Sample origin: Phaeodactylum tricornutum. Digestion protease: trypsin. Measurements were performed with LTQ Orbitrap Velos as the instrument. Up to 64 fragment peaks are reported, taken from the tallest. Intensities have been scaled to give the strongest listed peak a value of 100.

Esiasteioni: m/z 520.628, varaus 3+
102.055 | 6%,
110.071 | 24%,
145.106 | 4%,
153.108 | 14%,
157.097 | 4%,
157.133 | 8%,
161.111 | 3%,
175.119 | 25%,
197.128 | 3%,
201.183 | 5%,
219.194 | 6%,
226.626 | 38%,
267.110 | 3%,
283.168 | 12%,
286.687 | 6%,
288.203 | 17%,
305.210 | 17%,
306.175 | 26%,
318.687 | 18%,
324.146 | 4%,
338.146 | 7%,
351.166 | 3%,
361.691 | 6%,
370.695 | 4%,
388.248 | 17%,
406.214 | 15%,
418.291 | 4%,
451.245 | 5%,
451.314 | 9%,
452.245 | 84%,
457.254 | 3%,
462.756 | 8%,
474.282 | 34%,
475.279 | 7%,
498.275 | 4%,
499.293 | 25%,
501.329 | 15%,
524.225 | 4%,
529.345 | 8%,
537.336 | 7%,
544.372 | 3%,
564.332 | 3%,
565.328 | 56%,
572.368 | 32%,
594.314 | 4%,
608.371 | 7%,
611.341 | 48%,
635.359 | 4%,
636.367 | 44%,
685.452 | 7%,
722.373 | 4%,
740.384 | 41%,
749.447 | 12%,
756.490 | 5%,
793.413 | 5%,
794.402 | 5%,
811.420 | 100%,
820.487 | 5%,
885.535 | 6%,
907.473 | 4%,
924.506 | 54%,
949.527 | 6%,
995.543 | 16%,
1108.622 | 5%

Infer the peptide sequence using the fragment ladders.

Precursor (3+) at m/z 520.628: neutral mass 1558.862 Da.

Start at 19.018 (water plus a proton) and follow the y series from the C-terminus:
y1 175.119: +156.101 = R
y2 288.203: +113.084 = L/I
y3 474.282: +186.079 = W
y4 611.341: +137.059 = H
y5 740.384: +129.043 = E
y6 811.420: +71.036 = A
y7 924.506: +113.086 = L/I
y8 995.543: +71.037 = A
y9 1108.622: +113.079 = L/I
End of the y ladder to MH+: 451.25 = M(+15.99) with the terminal +304.21

b ladder, starting at 1.007 for a proton, read from the N-terminus:
b1 452.245: +451.238 = M(+15.99) with the terminal +304.21
b2 565.328: +113.083 = L/I
b3 636.367: +71.039 = A
b4 749.447: +113.080 = L/I
b5 820.487: +71.040 = A
b6 949.527: +129.040 = E

(+304.21)-M(+15.99)LAIAEHWLR matches; calculated mass 1558.860 Da. Note that the steps do not separate L from I.

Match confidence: 99%
Matched peaks: y1 +R (175.119) | y2 +L (288.203) | y3 +W (474.282) | y4 +H (611.341) | y4^2 (306.175) | y5 +E (740.384) | y5^2 (370.695) | y6 +A (811.420) | y6^2 (406.214) | y7 +I (924.506) | y7^2 (462.756) | y8 +A (995.543) | y8^2 (498.275) | y9 +L (1108.622) | b1 +(+304.21)-M(+15.99) (452.245) | b2 +L (565.328) | b3 +A (636.367) | b4 +I (749.447) | b5 +A (820.487) | b6 +E (949.527) | y3-NH3 (457.254) | y4-NH3 (594.314) | y5-H2O (722.373) | y5-H2O^2 (361.691) | y6-H2O (793.413) | y7-NH3 (907.473) | b3-CH4SO (572.368) | b4-CH4SO (685.452) | b5-CH4SO (756.490) | b6-CH4SO (885.535) | a2 (537.336) | a3 (608.371) | precursor-CH4SO^3 (499.293) | internal EH (267.110) | internal HW (324.146) | internal AEH (338.146) | internal AEHW (524.225) | E immonium (102.055) | H immonium (110.071) | cleaved tag (305.210)